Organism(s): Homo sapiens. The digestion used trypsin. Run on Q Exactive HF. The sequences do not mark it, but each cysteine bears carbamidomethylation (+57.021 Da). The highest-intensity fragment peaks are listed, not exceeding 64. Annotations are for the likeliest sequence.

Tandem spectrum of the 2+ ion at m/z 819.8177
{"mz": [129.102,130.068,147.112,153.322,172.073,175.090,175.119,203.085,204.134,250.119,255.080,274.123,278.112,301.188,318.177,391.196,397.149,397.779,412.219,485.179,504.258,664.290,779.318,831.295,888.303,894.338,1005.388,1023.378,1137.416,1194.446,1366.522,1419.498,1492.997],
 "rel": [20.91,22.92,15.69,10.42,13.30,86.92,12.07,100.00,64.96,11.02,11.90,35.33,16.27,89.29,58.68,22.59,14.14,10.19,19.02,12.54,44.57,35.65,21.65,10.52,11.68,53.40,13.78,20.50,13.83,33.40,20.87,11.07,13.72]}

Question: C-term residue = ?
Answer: K = lysine.

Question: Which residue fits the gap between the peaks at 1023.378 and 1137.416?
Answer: Taking the difference yields 114.038, in agreement with asparagine (N), residue mass 114.043.

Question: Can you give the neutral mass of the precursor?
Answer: From (m/z − 1.00728) × 2 we get 1637.621 Da.

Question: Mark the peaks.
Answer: 147.11 -> y(1), 204.13 -> y(2), 318.18 -> y(3), 504.26 -> y(4), 664.29 -> y(5), 779.32 -> y(6), 894.34 -> y(7), 1023.38 -> y(8), 1137.42 -> y(9), 1194.45 -> y(10), 203.09 -> b(2), 274.12 -> b(3), 129.10 -> y(1)-H2O, 1005.39 -> y(8)-H2O, 1419.50 -> y(13)-NH3, 485.18 -> b(6)-NH3, 175.09 -> a(2), 172.07 -> internal GN

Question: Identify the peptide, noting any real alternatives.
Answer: MAAGNGNEDDCWNGK
Match confidence: confident